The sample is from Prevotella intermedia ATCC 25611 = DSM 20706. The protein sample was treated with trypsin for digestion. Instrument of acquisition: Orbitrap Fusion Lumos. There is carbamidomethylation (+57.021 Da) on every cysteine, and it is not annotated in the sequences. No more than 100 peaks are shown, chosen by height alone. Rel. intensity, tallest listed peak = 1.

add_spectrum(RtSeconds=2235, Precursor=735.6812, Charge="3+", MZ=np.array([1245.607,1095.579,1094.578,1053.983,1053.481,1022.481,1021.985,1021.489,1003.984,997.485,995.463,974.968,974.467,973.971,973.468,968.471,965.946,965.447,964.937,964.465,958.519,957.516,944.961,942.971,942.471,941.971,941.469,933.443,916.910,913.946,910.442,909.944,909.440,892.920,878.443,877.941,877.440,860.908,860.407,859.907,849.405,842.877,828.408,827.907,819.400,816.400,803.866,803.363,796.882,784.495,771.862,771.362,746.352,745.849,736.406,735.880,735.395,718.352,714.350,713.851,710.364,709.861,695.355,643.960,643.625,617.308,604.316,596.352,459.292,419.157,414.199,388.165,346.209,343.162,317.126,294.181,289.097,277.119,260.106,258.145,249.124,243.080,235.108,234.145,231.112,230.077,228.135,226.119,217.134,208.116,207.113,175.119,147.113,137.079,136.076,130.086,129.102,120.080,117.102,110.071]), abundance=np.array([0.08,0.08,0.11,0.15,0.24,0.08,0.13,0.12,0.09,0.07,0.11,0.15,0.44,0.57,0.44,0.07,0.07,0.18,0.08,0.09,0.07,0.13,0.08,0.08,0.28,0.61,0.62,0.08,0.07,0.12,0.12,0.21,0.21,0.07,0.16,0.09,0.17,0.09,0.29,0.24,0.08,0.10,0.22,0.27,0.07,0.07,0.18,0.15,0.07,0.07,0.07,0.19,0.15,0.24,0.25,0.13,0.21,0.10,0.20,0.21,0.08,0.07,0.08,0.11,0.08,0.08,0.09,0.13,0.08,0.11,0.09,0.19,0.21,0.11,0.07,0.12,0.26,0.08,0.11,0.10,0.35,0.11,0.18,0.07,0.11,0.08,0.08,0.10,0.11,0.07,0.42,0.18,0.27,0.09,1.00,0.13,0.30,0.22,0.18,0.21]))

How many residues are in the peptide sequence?
Residues: 20.

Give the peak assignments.
y1 +R at 175.119, y5 at 604.316, y7 +PD at 816.400, y13++ at 745.849, y14++ +D at 803.363, y15++ +L at 859.907, y16++ +V at 909.440, y17++ +A at 944.961, y18++ +G at 973.468, y19++ +C at 1053.481, b2 +VC at 260.106, b3 +G at 317.126, b4 +A at 388.165, y13-CH4SO++ at 713.851, y14-CH4SO++ at 771.362, y15-CH4SO++ at 827.907, y16-CH4SO++ at 877.440, y18-CH4SO++ at 941.469, y18-H2O++ at 964.465, y19-CH4SO++ at 1021.489, parent-CH4SO+++ at 714.350, y13++ isotope at 746.352, y14-CH4SO++ isotope at 771.862, y14++ isotope at 803.866, y15-CH4SO++ isotope at 828.408, y15++ isotope at 860.407, y15++ 2nd isotope at 860.908, y16-CH4SO++ isotope at 877.941, y16-CH4SO++ 2nd isotope at 878.443, y16++ isotope at 909.944, y16++ 2nd isotope at 910.442, y18-CH4SO++ isotope at 941.971, y18-CH4SO++ 2nd isotope at 942.471, y18-CH4SO++ 3rd isotope at 942.971, y18++ isotope at 973.971, y18++ 2nd isotope at 974.467, y18++ 3rd isotope at 974.968, y19-CH4SO++ isotope at 1021.985, y19-CH4SO++ 2nd isotope at 1022.481, y19++ isotope at 1053.983

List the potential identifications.
VCGAVLDVM[Oxidation]ELGEPDESGRR
Certainty: very strong